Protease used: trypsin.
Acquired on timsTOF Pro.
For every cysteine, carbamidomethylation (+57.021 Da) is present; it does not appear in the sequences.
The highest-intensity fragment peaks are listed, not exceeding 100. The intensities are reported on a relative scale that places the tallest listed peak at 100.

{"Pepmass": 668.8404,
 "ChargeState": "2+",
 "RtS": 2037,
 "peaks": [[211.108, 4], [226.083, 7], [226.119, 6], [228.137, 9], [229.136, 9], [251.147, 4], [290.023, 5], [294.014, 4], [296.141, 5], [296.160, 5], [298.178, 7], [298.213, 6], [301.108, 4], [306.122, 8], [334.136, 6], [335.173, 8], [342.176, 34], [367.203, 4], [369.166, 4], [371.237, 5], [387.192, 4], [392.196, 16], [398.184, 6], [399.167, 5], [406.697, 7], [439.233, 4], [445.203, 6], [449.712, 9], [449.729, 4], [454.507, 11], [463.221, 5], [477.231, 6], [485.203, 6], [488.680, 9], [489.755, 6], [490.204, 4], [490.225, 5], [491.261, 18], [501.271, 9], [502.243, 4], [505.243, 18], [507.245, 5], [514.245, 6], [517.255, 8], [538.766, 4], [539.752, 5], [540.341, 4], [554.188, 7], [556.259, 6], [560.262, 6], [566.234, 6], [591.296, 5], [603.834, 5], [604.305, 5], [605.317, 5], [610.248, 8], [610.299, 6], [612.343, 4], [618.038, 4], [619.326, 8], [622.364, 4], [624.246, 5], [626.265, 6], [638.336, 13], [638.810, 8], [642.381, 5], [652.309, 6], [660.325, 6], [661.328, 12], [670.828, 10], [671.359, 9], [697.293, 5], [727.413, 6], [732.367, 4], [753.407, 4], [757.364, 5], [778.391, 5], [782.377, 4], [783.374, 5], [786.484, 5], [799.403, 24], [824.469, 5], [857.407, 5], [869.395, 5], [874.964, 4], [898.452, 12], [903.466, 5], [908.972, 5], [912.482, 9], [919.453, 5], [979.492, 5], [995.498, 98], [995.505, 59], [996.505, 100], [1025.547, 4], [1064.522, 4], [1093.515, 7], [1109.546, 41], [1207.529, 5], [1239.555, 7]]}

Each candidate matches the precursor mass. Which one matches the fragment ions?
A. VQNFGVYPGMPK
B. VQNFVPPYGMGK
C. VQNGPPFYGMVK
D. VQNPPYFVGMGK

D, sequence VQNPPYFVGMGK. Tally of matched b and y ions: 5 for A, 7 for B, 4 for C and 11 for D.

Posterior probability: 0.99
Peaks accounted for: [(335.17, "y3"), (392.20, "y4"), (491.26, "y5"), (638.34, "y6"), (898.45, "y8"), (449.73, "y8^2"), (995.51, "y9"), (1109.55, "y10"), (228.14, "b2"), (342.18, "b3"), (439.23, "b4"), (211.11, "b2-NH3"), (660.33, "prec-NH3^2"), (505.24, "int PPYF")]